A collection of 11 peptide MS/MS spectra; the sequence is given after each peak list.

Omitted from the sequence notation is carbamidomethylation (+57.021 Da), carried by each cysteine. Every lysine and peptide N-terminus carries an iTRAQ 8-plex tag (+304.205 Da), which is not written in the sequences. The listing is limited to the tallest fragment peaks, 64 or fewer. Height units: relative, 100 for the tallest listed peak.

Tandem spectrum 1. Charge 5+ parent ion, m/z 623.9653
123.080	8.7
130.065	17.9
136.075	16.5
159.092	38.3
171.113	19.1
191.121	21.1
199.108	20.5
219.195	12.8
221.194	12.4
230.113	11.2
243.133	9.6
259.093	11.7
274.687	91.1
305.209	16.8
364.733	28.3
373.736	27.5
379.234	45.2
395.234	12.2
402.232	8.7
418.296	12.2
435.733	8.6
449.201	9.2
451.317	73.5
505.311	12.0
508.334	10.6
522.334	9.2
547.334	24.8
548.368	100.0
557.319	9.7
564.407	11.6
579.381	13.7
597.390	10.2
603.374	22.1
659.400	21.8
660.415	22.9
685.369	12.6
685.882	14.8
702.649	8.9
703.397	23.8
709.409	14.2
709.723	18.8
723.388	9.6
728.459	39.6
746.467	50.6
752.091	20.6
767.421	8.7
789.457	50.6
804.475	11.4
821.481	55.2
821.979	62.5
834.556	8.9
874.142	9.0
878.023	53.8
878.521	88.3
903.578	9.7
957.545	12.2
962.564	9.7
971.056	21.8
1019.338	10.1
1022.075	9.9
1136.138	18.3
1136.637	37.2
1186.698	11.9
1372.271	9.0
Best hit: ELIELPLRFPELWTTAGVPTPK [90%]
Mass error: -1.3 ppm
Observed mass: 3114.790 Da
Fragment matches: {"y1 +K": 451.317, "y2 +P": 548.368, "y2²⁺": 274.687, "y4 +PT": 746.467, "y4²⁺": 373.736, "b2 +EL": 547.334, "b3 +I": 660.415, "b4 +E": 789.457, "b11²⁺": 821.481, "b12²⁺ +L": 878.023, "b13²⁺ +W": 971.056, "b17²⁺": 1136.138, "y4-H2O": 728.459, "y4-H2O²⁺": 364.733, "b13-NH3²⁺": 962.564, "internal PT-CO": 171.113, "internal PT": 199.108, "internal TAG": 230.113, "internal IE": 243.133, "imm W": 159.092, "whole tag": 305.209, "b11²⁺+i": 821.979, "b12²⁺+i": 878.521, "b17²⁺+i": 1136.637}

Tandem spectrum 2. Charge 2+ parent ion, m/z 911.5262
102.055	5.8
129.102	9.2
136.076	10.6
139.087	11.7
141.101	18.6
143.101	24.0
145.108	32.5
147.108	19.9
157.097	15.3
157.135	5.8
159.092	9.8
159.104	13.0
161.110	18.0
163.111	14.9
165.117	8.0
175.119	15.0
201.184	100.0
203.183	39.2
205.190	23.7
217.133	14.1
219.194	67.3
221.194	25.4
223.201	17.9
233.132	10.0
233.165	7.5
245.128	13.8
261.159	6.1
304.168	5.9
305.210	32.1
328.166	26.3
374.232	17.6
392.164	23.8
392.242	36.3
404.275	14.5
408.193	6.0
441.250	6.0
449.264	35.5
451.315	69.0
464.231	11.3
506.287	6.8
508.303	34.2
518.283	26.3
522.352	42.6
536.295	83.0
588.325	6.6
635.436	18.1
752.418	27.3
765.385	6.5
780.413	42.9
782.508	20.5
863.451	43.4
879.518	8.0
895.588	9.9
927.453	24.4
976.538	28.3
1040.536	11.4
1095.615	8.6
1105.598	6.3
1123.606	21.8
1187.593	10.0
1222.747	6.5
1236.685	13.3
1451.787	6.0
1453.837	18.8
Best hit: SGSPFM[Oxidation]LFLAK [99%]
Mass error: +3.2 ppm
Observed mass: 1821.038 Da
Fragment matches: {"y1 +K": 451.315, "y2 +A": 522.352, "y3 +L": 635.436, "y4 +F": 782.508, "y5 +L": 895.588, "b1 +S": 392.242, "b2 +G": 449.264, "b3 +S": 536.295, "b5 +PF": 780.413, "b6 +M[Oxidation]": 927.453, "b7 +L": 1040.536, "b8 +F": 1187.593, "y8-CH4SO": 1222.747, "b3-H2O": 518.283, "b6-CH4SO": 863.451, "b7-CH4SO": 976.538, "b8-CH4SO": 1123.606, "b9-CH4SO": 1236.685, "a3": 508.303, "a5": 752.418, "precursor-CH4SO²⁺": 879.518, "internal PFM[Oxidation]": 392.164, "internal FM[Oxidation]L": 408.193, "whole tag": 305.210}

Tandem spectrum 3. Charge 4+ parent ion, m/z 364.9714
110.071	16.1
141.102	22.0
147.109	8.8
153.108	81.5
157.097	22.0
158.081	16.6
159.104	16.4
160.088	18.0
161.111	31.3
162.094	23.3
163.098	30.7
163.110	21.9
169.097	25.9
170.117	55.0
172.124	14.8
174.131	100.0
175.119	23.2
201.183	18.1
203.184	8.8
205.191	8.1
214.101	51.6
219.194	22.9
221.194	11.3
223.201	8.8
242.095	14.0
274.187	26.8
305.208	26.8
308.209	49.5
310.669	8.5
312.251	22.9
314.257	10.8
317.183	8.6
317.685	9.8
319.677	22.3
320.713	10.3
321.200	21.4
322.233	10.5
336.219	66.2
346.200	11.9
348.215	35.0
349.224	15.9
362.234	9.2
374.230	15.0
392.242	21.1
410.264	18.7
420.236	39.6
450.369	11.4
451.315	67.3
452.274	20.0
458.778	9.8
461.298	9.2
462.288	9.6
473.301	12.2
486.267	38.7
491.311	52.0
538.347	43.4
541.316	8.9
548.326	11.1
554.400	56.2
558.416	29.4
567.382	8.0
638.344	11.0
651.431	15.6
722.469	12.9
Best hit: SVM[Oxidation]PAISK [99%]
Mass error: -1.1 ppm
Observed mass: 1455.856 Da
Fragment matches: {"y1 +K": 451.315, "y2 +S": 538.347, "y3 +I": 651.431, "y4 +A": 722.469, "y5²⁺ +P": 410.264, "b1 +S": 392.242, "b2 +V": 491.311, "b3 +M[Oxidation]": 638.344, "b2-H2O": 473.301}

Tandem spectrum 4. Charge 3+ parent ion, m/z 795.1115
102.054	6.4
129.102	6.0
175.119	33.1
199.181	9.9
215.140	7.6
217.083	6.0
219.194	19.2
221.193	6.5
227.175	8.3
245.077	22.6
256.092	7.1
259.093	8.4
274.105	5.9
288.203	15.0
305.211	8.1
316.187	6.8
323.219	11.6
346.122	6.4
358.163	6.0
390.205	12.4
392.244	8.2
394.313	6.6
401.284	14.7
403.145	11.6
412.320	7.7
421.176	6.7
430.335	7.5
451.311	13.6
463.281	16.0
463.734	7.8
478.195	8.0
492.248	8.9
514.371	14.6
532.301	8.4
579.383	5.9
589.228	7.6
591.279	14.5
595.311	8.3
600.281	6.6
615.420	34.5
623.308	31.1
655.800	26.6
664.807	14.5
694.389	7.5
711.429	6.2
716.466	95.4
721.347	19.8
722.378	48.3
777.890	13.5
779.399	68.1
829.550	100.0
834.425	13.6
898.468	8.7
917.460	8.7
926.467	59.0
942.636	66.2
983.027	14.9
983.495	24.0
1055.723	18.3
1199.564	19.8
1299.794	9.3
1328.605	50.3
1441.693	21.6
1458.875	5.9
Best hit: SACVGFGTDELLLTTLLIR [99%]
Mass error: -0.4 ppm
Observed mass: 2382.313 Da
Fragment matches: {"y1 +R": 175.119, "y2 +I": 288.203, "y3 +L": 401.284, "y4 +L": 514.371, "y5 +T": 615.420, "y6 +T": 716.466, "y7 +L": 829.550, "y8 +L": 942.636, "y9 +L": 1055.723, "y11 +DE": 1299.794, "b1 +S": 392.244, "b2 +A": 463.281, "b3 +C": 623.308, "b4 +V": 722.378, "b5 +G": 779.399, "b6 +F": 926.467, "b7 +G": 983.495, "b9 +TD": 1199.564, "b10 +E": 1328.605, "b11 +L": 1441.693, "a3": 595.311, "a4": 694.389, "internal LL-CO": 199.181, "internal LT": 215.140, "internal TD": 217.083, "internal LL": 227.175, "internal DE": 245.077, "internal GTD-H2O": 256.092, "internal GTD": 274.105, "internal LTT": 316.187, "internal TDE": 346.122, "internal DEL": 358.163, "internal GTDE": 403.145, "imm E": 102.054, "whole tag": 305.211}

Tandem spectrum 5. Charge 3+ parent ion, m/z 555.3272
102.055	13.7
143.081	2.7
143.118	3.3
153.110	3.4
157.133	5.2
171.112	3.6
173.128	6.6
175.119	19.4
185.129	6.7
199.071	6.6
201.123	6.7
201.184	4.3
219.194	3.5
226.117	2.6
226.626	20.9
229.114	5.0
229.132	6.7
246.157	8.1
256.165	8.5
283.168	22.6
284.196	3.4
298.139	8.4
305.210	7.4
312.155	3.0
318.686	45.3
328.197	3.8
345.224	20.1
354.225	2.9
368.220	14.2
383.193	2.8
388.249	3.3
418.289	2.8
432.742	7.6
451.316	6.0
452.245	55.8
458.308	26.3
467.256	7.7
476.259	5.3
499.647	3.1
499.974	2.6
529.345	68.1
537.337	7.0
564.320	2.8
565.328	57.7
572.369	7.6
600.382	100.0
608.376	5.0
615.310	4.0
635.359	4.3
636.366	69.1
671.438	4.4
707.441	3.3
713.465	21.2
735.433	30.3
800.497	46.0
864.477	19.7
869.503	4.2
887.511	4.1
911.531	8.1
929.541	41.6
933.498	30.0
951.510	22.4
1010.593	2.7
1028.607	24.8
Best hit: M[Oxidation]LAVESLAALVAR [99%]
Mass error: -2.9 ppm
Observed mass: 1662.960 Da
Fragment matches: {"y1 +R": 175.119, "y2 +A": 246.157, "y3 +V": 345.224, "y4 +L": 458.308, "y5 +A": 529.345, "y6 +A": 600.382, "y7 +L": 713.465, "y8 +S": 800.497, "y9 +E": 929.541, "y10 +V": 1028.607, "b1 +M[Oxidation]": 452.245, "b2 +L": 565.328, "b3 +A": 636.366, "b4 +V": 735.433, "b5 +E": 864.477, "b6 +S": 951.510, "y2-NH3": 229.132, "y3-NH3": 328.197, "y9-H2O": 911.531, "y10-H2O": 1010.593, "b3-CH4SO": 572.369, "b4-CH4SO": 671.438, "b6-CH4SO": 887.511, "b6-H2O": 933.498, "a2": 537.337, "a3": 608.376, "a4": 707.441, "internal AA": 143.081, "internal AV-CO": 143.118, "internal LA-CO": 157.133, "internal AV": 171.112, "internal SL-CO": 173.128, "internal LA": 185.129, "internal SL": 201.123, "internal LAA": 256.165, "internal LAV": 284.196, "imm E": 102.055, "whole tag": 305.210}

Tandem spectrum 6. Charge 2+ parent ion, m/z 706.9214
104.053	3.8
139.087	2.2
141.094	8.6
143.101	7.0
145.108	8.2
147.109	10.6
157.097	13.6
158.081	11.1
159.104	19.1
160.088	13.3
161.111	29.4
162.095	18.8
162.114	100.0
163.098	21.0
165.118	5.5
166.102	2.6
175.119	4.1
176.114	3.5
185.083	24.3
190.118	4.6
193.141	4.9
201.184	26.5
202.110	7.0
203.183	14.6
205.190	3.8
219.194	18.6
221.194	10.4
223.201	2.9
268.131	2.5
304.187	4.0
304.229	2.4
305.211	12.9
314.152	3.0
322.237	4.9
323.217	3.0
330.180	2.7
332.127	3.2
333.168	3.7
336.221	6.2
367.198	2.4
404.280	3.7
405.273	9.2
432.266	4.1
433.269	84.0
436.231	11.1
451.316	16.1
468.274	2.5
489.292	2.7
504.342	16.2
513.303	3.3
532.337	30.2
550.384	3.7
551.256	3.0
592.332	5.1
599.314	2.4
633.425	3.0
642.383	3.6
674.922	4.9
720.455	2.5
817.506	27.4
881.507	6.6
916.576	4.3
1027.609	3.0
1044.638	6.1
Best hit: QVPSM[Oxidation]VK [98%]
Mass error: -2.5 ppm
Observed mass: 1411.828 Da
Fragment matches: {"y1 +K": 451.316, "y2 +V": 550.384, "y5 +PSM[Oxidation]": 881.507, "b1 +Q": 433.269, "b2 +V": 532.337, "y3-CH4SO": 633.425, "y4-CH4SO": 720.455, "y5-CH4SO": 817.506, "y6-CH4SO": 916.576, "a1": 405.273, "a2": 504.342, "precursor-CH4SO²⁺": 674.922, "internal PSM[Oxidation]": 332.127, "imm M": 104.053, "whole tag": 305.211}

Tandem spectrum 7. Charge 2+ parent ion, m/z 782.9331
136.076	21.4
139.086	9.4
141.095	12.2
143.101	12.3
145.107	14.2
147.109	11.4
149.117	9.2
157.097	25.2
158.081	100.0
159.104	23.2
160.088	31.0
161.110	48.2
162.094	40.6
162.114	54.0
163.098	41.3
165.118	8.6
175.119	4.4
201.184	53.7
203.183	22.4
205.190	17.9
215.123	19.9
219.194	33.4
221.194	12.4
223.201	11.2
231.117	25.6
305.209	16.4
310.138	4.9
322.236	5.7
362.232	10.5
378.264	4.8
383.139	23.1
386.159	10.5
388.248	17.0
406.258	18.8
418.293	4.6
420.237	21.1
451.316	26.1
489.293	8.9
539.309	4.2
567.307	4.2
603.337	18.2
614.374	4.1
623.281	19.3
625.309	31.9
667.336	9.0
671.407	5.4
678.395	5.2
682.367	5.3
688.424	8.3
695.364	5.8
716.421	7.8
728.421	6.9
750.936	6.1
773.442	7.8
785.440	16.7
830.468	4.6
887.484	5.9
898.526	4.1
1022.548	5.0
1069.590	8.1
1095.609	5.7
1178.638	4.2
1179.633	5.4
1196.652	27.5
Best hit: TM[Oxidation]NLGGGYK [90%]
Mass error: -1.5 ppm
Observed mass: 1563.852 Da
Fragment matches: {"y1 +K": 451.316, "y2 +Y": 614.374, "y4 +GG": 728.421, "y5 +G": 785.440, "y6 +L": 898.526, "b1 +T": 406.258, "b3 +M[Oxidation]N": 667.336, "y8-CH4SO": 1095.609, "b2-CH4SO": 489.293, "b3-CH4SO": 603.337, "b4-CH4SO": 716.421, "b5-CH4SO": 773.442, "b6-CH4SO": 830.468, "b7-CH4SO": 887.484, "a1": 378.264, "precursor-CH4SO²⁺": 750.936, "imm Y": 136.076, "whole tag": 305.209}

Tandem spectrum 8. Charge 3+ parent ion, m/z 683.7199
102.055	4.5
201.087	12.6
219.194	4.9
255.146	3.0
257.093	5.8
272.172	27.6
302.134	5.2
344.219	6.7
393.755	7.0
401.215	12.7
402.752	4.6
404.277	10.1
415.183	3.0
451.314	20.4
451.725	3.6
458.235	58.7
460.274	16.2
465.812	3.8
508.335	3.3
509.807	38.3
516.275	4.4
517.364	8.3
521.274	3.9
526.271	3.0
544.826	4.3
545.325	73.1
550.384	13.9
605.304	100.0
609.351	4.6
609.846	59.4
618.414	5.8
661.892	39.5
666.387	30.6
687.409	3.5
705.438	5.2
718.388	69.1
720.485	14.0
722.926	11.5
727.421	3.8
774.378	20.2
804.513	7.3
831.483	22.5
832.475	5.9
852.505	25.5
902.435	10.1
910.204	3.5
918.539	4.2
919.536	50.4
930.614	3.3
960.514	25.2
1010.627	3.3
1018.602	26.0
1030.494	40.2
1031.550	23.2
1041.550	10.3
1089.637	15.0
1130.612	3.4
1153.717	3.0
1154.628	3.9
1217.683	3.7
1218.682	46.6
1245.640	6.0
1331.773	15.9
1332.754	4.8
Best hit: VLTSVDVAELIFGEPR [99%]
Mass error: -4.0 ppm
Observed mass: 2048.138 Da
Fragment matches: {"y2 +PR": 272.172, "y3 +E": 401.215, "y4 +G": 458.235, "y5 +F": 605.304, "y6 +I": 718.388, "y7 +L": 831.483, "y8 +E": 960.514, "y9 +A": 1031.550, "y9²⁺": 516.275, "y10 +V": 1130.612, "y11 +D": 1245.640, "b1 +V": 404.277, "b2 +L": 517.364, "b3 +T": 618.414, "b4 +S": 705.438, "b5 +V": 804.513, "b6 +D": 919.536, "b7 +V": 1018.602, "b8 +A": 1089.637, "b9 +E": 1218.682, "b10 +L": 1331.773, "y2-NH3": 255.146, "internal AE": 201.087, "internal SVD": 302.134, "internal DVAE": 415.183, "imm E": 102.055}

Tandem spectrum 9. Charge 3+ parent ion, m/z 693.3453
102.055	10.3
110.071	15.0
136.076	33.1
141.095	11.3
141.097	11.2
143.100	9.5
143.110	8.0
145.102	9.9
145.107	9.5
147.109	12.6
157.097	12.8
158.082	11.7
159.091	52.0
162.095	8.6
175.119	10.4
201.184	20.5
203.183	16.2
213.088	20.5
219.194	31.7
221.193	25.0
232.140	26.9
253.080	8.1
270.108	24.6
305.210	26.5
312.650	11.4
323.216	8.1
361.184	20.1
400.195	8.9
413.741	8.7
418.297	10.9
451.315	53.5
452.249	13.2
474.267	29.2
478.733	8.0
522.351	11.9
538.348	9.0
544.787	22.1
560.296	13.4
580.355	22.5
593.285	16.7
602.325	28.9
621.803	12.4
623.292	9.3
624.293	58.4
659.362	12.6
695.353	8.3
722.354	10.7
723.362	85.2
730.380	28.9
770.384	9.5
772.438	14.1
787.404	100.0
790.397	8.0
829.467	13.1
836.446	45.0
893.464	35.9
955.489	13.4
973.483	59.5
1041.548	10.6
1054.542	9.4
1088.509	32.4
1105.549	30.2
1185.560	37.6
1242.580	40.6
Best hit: M[Oxidation]GDVLGPDWGQQLEGR [99%]
Mass error: -3.1 ppm
Observed mass: 2077.014 Da
Fragment matches: {"y1 +R": 175.119, "y2 +G": 232.140, "y3 +E": 361.184, "y4 +L": 474.267, "y5 +Q": 602.325, "y6 +Q": 730.380, "y7 +G": 787.404, "y8 +W": 973.483, "y9 +D": 1088.509, "y10 +P": 1185.560, "y10²⁺": 593.285, "y11 +G": 1242.580, "y11²⁺": 621.803, "b1 +M[Oxidation]": 452.249, "b3 +GD": 624.293, "b4 +V": 723.362, "b5 +L": 836.446, "b6 +G": 893.464, "b8 +PD": 1105.549, "y7-NH3": 770.384, "y8-NH3²⁺": 478.733, "b3-CH4SO": 560.296, "b4-CH4SO": 659.362, "b6-CH4SO": 829.467, "b8-CH4SO": 1041.548, "internal PD": 213.088, "internal GPD": 270.108, "imm E": 102.055, "imm W": 159.091, "whole tag": 305.210}

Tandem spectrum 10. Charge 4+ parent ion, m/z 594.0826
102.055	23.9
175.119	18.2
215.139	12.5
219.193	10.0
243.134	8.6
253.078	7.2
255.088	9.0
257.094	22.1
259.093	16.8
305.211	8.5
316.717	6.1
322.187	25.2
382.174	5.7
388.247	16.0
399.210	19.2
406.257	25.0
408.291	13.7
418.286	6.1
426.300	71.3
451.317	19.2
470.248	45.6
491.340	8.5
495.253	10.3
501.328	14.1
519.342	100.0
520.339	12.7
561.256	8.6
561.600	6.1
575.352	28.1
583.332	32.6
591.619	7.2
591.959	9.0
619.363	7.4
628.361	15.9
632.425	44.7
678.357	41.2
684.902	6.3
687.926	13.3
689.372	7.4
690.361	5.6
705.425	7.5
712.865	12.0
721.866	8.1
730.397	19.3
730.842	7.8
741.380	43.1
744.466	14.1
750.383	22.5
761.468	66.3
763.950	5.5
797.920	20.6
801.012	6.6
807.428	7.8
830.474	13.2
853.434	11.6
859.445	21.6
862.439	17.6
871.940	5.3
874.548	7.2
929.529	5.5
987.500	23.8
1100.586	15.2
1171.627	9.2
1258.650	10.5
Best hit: TLIELGSPSALQEFIASHR [99%]
Mass error: +0.3 ppm
Observed mass: 2372.301 Da
Fragment matches: {"y1 +R": 175.119, "y3 +SH": 399.210, "y4 +A": 470.248, "y5 +I": 583.332, "y6 +F": 730.397, "y7 +E": 859.445, "y8 +Q": 987.500, "y9 +L": 1100.586, "y10 +A": 1171.627, "y11 +S": 1258.650, "y12²⁺ +P": 678.357, "y13²⁺ +S": 721.866, "y14²⁺ +G": 750.383, "b1 +T": 406.257, "b2 +L": 519.342, "b3 +I": 632.425, "b4 +E": 761.468, "b5 +L": 874.548, "y13-H2O²⁺": 712.865, "y14-H2O²⁺": 741.380, "y15-H2O²⁺": 797.920, "y16-H2O²⁺": 862.439, "b2-H2O": 501.328, "a2": 491.340, "internal IE-CO": 215.139, "internal IE": 243.134, "imm E": 102.055, "whole tag": 305.211}

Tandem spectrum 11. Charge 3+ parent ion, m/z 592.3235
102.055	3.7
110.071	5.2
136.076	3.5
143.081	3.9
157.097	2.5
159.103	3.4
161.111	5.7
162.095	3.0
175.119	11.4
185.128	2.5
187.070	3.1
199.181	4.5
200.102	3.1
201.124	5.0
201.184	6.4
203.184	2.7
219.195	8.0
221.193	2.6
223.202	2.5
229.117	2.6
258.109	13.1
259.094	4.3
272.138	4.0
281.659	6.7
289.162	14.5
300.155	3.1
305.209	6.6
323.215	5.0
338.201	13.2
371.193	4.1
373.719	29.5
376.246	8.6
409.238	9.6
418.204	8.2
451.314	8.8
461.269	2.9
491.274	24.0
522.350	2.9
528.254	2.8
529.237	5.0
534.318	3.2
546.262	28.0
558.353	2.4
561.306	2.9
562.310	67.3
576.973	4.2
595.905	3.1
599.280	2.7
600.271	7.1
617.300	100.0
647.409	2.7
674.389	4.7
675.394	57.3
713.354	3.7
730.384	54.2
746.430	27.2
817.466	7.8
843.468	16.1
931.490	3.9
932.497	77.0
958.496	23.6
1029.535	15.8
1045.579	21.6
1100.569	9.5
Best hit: ADALAADLIAQENR [99%]
Mass error: -2.3 ppm
Observed mass: 1773.949 Da
Fragment matches: {"y1 +R": 175.119, "y2 +N": 289.162, "y3 +E": 418.204, "y4 +Q": 546.262, "y5 +A": 617.300, "y6 +I": 730.384, "y7 +L": 843.468, "y8 +D": 958.496, "y9 +A": 1029.535, "y10 +A": 1100.569, "b1 +A": 376.246, "b2 +D": 491.274, "b3 +A": 562.310, "b4 +L": 675.394, "b5 +A": 746.430, "b6 +A": 817.466, "b7 +D": 932.497, "b8 +L": 1045.579, "y2-NH3": 272.138, "y4-H2O": 528.254, "y4-NH3": 529.237, "y5-H2O": 599.280, "y5-NH3": 600.271, "y6-NH3": 713.354, "a3": 534.318, "internal AA": 143.081, "internal AL": 185.128, "internal DA": 187.070, "internal AQ": 200.102, "internal DL-CO": 201.124, "internal DL": 229.117, "internal QE": 258.109, "internal DAL": 300.155, "internal DALA": 371.193, "imm E": 102.055}

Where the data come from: The sample comes from Phaeodactylum tricornutum. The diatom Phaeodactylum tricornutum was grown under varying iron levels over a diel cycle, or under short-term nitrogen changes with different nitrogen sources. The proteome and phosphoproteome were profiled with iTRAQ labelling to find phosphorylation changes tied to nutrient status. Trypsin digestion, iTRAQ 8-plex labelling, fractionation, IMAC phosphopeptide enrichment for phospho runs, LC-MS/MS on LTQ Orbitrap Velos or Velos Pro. The enzyme used for digestion was trypsin. Note that the instrument was LTQ Orbitrap Velos.